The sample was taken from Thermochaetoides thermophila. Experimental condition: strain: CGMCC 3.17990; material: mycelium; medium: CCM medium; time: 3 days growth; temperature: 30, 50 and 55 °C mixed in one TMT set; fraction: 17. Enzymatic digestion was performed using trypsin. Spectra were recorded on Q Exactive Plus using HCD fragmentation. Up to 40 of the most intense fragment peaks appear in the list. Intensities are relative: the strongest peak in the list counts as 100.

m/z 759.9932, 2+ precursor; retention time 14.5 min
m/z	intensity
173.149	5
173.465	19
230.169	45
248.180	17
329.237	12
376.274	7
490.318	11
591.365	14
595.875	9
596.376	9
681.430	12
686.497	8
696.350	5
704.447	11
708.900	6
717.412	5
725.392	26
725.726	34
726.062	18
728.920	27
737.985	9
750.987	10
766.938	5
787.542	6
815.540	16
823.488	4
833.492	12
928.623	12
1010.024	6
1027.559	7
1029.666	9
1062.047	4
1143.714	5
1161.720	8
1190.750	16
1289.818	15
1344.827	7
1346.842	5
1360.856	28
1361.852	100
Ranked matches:
1. (+229.16)-VK(+229.16)EITGGK(+229.16) | 99%
PTMs: a TMT 6/10/11-plex tag on the N-terminus, a TMT 6/10/11-plex tag on K2 and a TMT 6/10/11-plex tag on K8
Formula: C60[13C]12H126N13[15N]3O18
Calculated monoisotopic mass: 1517.9750 Da
Backbone bonds with an ion: 6 of 7
Source protein: Probable quinone oxidoreductase (CTHT_0037650, G0S805)
Protein positions: 217-224
Species: Chaetomium thermophilum
Peak annotations: 376.27 y1 +K(+229.16); 490.32 y3 +GG; 591.37 y4 +T; 704.45 y5 +I; 833.49 y6 +E; 1190.75 y7 +K(+229.16); 595.88 y7++; 329.24 b1 +(+229.16)-V; 686.50 b2 +K(+229.16); 815.54 b3 +E; 928.62 b4 +I; 1029.67 b5 +T; 1143.71 b7 +GG; 787.54 a3; 750.99 parent-H2O++; 230.17 tag ion; 596.38 y7++ isotope